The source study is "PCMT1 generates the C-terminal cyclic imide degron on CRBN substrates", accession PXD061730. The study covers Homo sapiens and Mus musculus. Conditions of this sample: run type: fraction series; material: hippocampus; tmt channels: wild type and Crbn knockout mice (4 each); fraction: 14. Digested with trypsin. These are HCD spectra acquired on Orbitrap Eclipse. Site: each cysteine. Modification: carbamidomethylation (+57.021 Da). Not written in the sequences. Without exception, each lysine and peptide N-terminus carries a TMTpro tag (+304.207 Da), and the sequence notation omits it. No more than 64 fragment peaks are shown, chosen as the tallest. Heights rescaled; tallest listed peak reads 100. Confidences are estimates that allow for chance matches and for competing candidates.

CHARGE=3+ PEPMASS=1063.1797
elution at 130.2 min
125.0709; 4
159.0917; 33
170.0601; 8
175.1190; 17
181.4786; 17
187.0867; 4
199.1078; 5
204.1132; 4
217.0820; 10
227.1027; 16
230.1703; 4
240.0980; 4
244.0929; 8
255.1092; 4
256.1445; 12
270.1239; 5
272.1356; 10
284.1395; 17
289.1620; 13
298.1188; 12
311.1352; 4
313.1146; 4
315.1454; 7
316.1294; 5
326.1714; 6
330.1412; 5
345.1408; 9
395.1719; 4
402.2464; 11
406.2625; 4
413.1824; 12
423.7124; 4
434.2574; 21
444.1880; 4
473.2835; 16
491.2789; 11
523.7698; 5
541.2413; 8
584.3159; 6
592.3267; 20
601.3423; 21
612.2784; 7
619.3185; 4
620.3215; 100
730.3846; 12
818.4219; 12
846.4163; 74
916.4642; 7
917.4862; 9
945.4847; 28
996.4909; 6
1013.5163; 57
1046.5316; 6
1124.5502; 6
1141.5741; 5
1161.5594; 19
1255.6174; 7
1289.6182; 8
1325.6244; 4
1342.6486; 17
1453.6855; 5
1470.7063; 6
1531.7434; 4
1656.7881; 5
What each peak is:
| m/z | ion |
|---|---|
| 175.1190 | y1 |
| 289.1620 | y2 |
| 402.2464 | y3 |
| 473.2835 | y4 |
| 601.3423 | y5 |
| 730.3846 | y6 |
| 916.4642 | y7 |
| 1013.5163 | y8 |
| 1141.5741 | y9 |
| 1255.6174 | y10 |
| 1342.6486 | y11 |
| 1470.7063 | y12 |
| 1656.7881 | y13 |
| 434.2574 | b1 |
| 491.2789 | b2 |
| 620.3215 | b3 |
| 846.4163 | b5 |
| 945.4847 | b6 |
| 1046.5316 | b7 |
| 1161.5594 | b8 |
| 1289.6182 | b9 |
| 1531.7434 | b11 |
| 272.1356 | y2-NH3 |
| 584.3159 | y5-NH3 |
| 996.4909 | y8-NH3 |
| 1124.5502 | y9-NH3 |
| 1325.6244 | y11-NH3 |
| 1453.6855 | y12-NH3 |
| 406.2625 | a1 |
| 592.3267 | a3 |
| 818.4219 | a5 |
| 917.4862 | a6 |
| 199.1078 | internal-EP-CO |
| 217.0820 | internal-TD |
| 227.1027 | internal-EP |
| 244.0929 | internal-DQ |
| 256.1445 | internal-PW-CO |
| 284.1395 | internal-PW |
| 298.1188 | internal-EW-H2O |
| 315.1454 | internal-WQ |
| 316.1294 | internal-EW |
| 326.1714 | internal-PEV |
| 330.1412 | internal-QSN |
| 345.1408 | internal-TDQ |
| 395.1719 | internal-PWE-H2O |
| 413.1824 | internal-PWE |
| 444.1880 | internal-EWQ |
| 541.2413 | internal-QPWE |
| 612.2784 | internal-PWEQA |
| 159.0917 | W immonium |
Top hit: EGEPEVTDQLEWQSNQPWEQALNR 99%
Modifications: only the fixed ones | Theoretical neutral mass: 3186.5179 Da | Mass error: -0.2 ppm | Neutral mass: 3186.517 Da | Order not fixed by the main ion series: P4-E5, L10-E11